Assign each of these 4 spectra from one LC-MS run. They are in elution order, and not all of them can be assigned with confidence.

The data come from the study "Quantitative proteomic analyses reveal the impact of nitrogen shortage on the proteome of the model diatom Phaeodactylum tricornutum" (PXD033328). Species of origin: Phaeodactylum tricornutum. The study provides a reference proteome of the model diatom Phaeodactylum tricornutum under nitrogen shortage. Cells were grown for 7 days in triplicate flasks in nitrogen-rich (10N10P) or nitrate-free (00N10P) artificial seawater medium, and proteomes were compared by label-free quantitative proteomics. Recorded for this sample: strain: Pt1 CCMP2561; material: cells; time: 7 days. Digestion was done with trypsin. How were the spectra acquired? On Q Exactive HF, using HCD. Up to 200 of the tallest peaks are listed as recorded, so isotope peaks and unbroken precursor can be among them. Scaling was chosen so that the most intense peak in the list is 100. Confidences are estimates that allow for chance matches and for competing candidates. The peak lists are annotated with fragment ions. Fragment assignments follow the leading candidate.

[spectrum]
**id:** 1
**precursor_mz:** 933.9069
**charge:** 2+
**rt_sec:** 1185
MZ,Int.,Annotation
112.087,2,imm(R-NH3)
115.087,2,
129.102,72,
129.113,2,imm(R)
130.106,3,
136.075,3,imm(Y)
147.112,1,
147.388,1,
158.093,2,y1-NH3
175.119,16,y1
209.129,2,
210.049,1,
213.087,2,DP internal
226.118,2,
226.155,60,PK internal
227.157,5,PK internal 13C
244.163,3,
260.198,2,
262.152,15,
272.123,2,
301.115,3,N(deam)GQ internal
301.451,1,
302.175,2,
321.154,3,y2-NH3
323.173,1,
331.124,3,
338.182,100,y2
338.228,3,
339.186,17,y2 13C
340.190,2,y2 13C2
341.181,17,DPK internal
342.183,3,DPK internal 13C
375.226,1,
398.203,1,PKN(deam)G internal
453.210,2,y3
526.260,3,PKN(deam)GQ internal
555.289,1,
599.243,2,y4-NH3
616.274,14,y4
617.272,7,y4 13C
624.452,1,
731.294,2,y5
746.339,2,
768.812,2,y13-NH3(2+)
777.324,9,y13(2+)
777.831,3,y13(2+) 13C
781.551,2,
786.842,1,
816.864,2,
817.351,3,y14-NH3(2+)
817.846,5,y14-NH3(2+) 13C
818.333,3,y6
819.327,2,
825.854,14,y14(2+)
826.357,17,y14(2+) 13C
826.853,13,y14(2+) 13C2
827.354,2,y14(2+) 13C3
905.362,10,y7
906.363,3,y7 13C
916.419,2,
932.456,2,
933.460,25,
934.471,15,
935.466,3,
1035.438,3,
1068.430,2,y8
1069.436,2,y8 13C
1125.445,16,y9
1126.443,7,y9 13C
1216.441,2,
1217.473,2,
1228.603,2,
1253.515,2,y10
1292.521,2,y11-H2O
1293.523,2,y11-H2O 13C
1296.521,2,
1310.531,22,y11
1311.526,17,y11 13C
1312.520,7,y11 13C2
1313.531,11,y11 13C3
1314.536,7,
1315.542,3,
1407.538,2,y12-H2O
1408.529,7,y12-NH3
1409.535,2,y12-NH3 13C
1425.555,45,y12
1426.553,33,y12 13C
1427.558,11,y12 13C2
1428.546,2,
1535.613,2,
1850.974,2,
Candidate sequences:
  VDPKN(deam)GQGYSSDYDYR as its M+2 isotope (90%)

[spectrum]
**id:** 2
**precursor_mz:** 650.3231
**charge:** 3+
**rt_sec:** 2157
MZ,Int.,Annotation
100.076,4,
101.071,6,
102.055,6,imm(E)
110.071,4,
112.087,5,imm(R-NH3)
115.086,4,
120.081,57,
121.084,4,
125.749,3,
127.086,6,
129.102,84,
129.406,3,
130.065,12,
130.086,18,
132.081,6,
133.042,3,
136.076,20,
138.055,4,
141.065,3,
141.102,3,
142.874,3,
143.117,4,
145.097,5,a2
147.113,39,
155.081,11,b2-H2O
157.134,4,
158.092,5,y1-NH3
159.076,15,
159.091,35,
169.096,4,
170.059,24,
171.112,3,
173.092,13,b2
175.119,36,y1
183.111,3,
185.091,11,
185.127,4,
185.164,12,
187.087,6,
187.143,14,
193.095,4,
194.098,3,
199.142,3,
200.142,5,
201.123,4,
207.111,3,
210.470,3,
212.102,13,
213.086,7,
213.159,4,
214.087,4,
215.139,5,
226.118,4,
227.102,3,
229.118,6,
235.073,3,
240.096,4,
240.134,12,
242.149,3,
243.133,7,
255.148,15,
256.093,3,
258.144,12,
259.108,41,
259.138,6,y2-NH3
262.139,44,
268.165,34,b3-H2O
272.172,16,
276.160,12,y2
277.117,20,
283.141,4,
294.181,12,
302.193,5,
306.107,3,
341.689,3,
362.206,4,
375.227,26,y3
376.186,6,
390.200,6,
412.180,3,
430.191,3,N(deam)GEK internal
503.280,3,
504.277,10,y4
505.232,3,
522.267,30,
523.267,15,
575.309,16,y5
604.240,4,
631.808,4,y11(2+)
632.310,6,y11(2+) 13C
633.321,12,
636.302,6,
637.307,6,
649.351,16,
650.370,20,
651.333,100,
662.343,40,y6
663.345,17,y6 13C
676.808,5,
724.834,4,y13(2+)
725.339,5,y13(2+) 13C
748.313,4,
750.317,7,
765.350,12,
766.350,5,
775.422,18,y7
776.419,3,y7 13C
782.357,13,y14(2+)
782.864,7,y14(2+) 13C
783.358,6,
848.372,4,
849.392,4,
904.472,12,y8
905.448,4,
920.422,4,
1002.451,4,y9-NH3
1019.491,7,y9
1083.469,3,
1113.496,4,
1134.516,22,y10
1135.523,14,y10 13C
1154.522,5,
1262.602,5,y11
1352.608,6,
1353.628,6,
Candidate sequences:
  ATIVN(deam)GEKDDEISAEVTR as its M+1 isotope (90%)

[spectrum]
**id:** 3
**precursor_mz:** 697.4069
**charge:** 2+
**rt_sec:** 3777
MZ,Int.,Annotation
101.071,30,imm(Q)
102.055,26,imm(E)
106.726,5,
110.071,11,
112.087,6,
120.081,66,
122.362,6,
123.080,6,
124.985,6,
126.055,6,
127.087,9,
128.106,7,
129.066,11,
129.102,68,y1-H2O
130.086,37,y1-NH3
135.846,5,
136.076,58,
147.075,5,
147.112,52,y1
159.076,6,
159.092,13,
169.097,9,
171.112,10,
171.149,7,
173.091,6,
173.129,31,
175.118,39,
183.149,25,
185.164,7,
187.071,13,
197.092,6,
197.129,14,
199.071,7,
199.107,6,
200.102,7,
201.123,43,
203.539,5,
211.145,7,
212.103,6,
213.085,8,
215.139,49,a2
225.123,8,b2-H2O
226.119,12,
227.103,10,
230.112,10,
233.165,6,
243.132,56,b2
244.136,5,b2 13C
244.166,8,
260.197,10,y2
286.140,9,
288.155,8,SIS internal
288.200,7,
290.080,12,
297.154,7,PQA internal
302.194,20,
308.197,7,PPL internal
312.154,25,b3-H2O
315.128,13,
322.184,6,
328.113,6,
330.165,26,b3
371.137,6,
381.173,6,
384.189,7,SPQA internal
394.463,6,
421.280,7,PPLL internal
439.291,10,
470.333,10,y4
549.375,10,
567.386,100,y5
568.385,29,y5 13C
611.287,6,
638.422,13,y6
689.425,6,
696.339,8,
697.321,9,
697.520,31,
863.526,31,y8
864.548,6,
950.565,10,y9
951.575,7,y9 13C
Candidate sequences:
  LESISPQAPPLLK as its M+1 isotope (99%)

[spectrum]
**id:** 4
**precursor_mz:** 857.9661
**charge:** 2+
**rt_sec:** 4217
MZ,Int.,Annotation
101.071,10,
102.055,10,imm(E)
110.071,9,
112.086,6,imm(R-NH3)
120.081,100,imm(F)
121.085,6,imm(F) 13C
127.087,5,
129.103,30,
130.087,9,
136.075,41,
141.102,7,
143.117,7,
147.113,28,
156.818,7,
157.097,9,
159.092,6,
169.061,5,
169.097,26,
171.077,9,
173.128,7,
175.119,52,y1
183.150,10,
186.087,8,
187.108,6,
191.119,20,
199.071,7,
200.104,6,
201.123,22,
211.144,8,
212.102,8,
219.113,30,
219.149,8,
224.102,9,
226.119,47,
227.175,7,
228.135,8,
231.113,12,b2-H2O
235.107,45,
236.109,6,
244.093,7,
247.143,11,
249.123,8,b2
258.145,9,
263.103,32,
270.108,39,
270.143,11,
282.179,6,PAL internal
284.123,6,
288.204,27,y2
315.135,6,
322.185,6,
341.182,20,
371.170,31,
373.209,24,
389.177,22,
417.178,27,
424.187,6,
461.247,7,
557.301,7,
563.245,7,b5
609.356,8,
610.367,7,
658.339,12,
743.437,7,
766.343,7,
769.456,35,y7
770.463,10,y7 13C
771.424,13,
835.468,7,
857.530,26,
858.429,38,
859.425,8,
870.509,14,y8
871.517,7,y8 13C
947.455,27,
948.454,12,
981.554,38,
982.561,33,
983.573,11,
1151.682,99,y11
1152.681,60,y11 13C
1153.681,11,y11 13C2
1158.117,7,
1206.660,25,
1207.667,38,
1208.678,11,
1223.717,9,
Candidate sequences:
  FTENAPALTPLSSPIR as its M+1 isotope (75%)